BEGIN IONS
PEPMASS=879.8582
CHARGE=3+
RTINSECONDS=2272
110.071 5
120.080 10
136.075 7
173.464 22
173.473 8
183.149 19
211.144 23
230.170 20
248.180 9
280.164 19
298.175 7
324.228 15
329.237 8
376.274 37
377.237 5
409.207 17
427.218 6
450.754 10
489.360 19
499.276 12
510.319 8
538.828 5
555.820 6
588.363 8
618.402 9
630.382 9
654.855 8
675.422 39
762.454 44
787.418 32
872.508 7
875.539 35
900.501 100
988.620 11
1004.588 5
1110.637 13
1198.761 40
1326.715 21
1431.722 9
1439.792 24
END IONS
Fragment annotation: 120.080 -> imm F | 183.149 -> int LP-CO | 211.144 -> int LP | 230.170 -> tag ion | 280.164 -> int PLS-H2O | 298.175 -> int PLS | 324.228 -> int LPL | 376.274 -> y1 | 377.237 -> b1 | 427.218 -> int PSEL | 489.360 -> y2 | 618.402 -> y3 | 675.422 -> y4 | 762.454 -> y5 | 787.418 -> b5 | 872.508 -> a6 | 875.539 -> y6 | 900.501 -> b6 | 988.620 -> y7 | 1110.637 -> b8 | 1198.761 -> y9 | 1326.715 -> b10 | 1439.792 -> b11
Candidates:
1. (+229.16)-FPPSELPLSELPLLLSGELK(+229.16) 90%
PTMs: a TMT 6/10/11-plex tag on the N-terminus and a TMT 6/10/11-plex tag on K20 | Theoretical neutral mass: 2636.5446 Da | Mass error: +3.1 ppm | Share of listed intensity explained: 78% | Bond coverage: 13 of 19 | Protein match: DUF2433 domain-containing protein (CTHT_0043510, G0S8V0) | Position in protein: 222-241 | Measured neutral mass: 2636.553 Da

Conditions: Material from Thermochaetoides thermophila was analysed. Sample details: strain: CGMCC 3.17990; material: mycelium; medium: CCM medium; time: 3 days growth; temperature: 30, 50 and 55 °C mixed in one TMT set; fraction: 16. Proteolysis was carried out with trypsin. Acquired on Q Exactive Plus with HCD.